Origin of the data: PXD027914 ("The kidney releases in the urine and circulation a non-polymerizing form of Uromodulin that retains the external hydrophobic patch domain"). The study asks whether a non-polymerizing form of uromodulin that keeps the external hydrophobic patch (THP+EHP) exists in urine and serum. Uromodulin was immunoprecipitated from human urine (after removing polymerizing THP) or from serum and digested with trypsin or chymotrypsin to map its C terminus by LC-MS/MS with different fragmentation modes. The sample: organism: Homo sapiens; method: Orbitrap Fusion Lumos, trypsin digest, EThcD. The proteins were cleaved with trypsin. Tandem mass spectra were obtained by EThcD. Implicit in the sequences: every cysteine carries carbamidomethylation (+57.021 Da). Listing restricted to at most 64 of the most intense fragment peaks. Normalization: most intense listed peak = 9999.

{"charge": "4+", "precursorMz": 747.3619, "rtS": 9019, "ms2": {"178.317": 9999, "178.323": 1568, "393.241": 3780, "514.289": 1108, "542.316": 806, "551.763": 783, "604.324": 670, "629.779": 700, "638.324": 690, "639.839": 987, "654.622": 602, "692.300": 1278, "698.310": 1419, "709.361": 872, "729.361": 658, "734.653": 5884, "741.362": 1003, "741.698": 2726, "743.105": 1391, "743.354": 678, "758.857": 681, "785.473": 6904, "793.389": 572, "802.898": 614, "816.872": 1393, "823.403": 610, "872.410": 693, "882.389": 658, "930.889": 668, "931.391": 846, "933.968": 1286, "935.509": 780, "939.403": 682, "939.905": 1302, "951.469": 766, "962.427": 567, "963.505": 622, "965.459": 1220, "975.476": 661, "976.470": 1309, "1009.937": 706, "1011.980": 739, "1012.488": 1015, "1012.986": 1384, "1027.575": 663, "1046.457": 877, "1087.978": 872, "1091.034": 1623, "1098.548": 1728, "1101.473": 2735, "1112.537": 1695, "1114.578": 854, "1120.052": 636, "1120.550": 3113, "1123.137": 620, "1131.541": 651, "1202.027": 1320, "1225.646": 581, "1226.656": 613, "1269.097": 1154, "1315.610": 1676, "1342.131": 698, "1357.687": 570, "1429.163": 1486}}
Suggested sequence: WTFQFTHHDLWDMDVGGQPSLIDIK
Est. probability: 90%
Theoretical neutral mass: 2985.4120 Da
Precursor error: +2.2 ppm
Matched intensity: 43%
Neutral mass: 2985.418 Da
Residues the ladder does not order: W1-T2, F3-H7, D9-W11, D12-M13, G16-Q18, P19-S20, L21-I24
Fragment annotation: {"y7": 785.473, "y7²⁺": 393.241, "y10": 1027.575, "y10²⁺": 514.289, "y17²⁺": 951.469, "z12": 1225.646, "z18²⁺": 1011.980, "z23²⁺": 1342.131, "b14²⁺": 930.889, "b18²⁺": 1101.473, "b18³⁺": 734.653, "c7": 965.459, "c8²⁺": 551.763, "c11²⁺": 758.857, "c14²⁺": 939.403, "c20²⁺": 1202.027, "c24²⁺": 1429.163, "z12+H": 1226.656, "parent-NH3⁴⁺": 743.105, "parent-NH3⁴⁺ M+1": 743.354, "b14²⁺ M+1": 931.391, "c14²⁺ M+1": 939.905, "z18²⁺ M+1": 1012.488, "z18²⁺ M+2": 1012.986}